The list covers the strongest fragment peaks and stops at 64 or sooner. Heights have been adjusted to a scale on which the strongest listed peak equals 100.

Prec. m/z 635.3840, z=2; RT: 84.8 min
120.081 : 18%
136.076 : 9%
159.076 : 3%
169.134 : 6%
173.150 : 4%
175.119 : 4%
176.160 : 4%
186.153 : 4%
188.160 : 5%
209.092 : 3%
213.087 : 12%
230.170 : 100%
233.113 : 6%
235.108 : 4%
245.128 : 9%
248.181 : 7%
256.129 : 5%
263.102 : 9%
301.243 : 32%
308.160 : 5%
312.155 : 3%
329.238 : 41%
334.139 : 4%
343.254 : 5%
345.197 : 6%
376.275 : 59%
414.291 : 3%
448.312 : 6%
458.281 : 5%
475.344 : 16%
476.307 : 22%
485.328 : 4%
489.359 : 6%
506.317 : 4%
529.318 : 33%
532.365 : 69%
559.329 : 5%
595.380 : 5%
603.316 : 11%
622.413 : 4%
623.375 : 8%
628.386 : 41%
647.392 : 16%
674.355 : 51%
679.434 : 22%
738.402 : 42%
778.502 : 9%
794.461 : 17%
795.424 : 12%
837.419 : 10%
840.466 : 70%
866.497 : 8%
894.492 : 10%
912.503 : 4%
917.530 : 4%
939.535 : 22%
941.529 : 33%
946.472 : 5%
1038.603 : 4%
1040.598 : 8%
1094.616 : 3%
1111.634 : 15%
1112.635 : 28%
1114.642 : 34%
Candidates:
1. [+229.1629]-VFFDGVK[+229.1629]	99%
Chemical formula: C56[13C]8H98N10[15N]2O14 | Precursor mass error: -0.0 ppm | Share of listed intensity explained: 49% | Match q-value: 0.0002 | Order taken from the database: none
Annotated peaks:
230.170  cleaved tag
532.365  y3
376.275  y1
738.402  b4
329.238  b1
941.529  y6
301.243  a1
476.307  b2
120.081  immonium F
794.461  y5
475.344  y2
647.392  y4
795.424  b5
894.492  b6
623.375  b3
866.497  a6
448.312  a2
595.380  a3

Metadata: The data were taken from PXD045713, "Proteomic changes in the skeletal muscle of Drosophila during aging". The origin of the sample is Drosophila melanogaster. Sample conditions: run type: fraction series; strain: w1118; material: thorax (skeletal muscle), male; mixed conditions: age 1 week and 8 weeks; fraction: 9. Proteolysis: trypsin. The fragmentation method was HCD, and the measurements were made on Orbitrap Fusion.